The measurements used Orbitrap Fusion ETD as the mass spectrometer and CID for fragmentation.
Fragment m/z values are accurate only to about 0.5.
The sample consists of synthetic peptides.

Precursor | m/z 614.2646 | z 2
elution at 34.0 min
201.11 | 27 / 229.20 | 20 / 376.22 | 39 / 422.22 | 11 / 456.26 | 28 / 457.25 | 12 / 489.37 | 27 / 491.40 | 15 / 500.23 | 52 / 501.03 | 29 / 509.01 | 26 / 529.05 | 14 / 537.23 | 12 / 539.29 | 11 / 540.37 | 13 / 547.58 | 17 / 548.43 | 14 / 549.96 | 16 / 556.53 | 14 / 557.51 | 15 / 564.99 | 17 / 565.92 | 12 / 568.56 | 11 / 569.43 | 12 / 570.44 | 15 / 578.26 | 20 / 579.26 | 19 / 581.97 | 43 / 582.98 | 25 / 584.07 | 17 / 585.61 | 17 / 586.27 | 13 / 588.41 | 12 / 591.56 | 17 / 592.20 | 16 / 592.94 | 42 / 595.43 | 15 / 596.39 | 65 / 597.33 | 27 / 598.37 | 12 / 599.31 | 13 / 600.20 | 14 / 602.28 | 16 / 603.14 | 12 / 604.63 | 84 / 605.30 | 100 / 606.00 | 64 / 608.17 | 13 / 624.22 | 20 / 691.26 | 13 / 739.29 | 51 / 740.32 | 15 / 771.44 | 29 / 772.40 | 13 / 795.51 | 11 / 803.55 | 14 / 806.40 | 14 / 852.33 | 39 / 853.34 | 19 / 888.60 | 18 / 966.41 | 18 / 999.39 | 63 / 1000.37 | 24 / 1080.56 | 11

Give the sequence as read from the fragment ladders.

The 2+ precursor ion, m/z 614.2646, has neutral mass 1226.515 Da.

y ladder, read from the C-terminal end, beginning with water plus a proton (19.018):
y(n) 422.22: +403.20 = an open gap
y(n) 537.23: +115.01 = D
y(n) 624.22: +86.99 = S
y(n) 739.29: +115.07 = D
y(n) 852.33: +113.04 = L/I
y(n) 999.39: +147.06 = F
Taking the last y ion from MH+ leaves 228.13 = maybe D + L/I, or E + V, or M + P, or N + N; order not shown

Start at 1.007 (a proton) and follow the b series from the N-terminus:
b2 229.20: +228.19 = maybe D + L/I, or E + V, or M + P, or N + N; order not shown
b3 376.22: +147.02 = F
b4 489.37: +113.15 = L/I
b6 691.26: +201.89 = maybe A + M, or D + S, or T + T; order not shown
b7 806.40: +115.14 = D
b8 966.41: +160.01 = C(+57.02)
Whole peptide (MH+, less water) minus the last b ion: 243.10 = maybe D + K/Q, or E + N, or G + W, or R + S; order not shown

These steps get as far as <gap 228.19>FLDSDC(cam)<gap 243.10>, leaving the gaps open. Read L as L or I.

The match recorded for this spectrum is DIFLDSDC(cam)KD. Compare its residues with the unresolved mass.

DI weighs 228.111, for the gap of 228.19.
KD weighs 243.122, for the gap of 243.10.
Calculated mass 1226.513 Da; observed 1226.515 Da.

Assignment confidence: very strong
Interpreted peaks:
201.11  a2
229.20  b2
376.22  b3
422.22  y3
489.37  b4
500.23  y8++
537.23  y4
586.27  b5-H2O
605.30  parent-H2O++
624.22  y5
691.26  b6
739.29  y6
740.32  y6 iso1
806.40  b7
852.33  y7
853.34  y7 iso1
966.41  b8
999.39  y8
1000.37  y8 iso1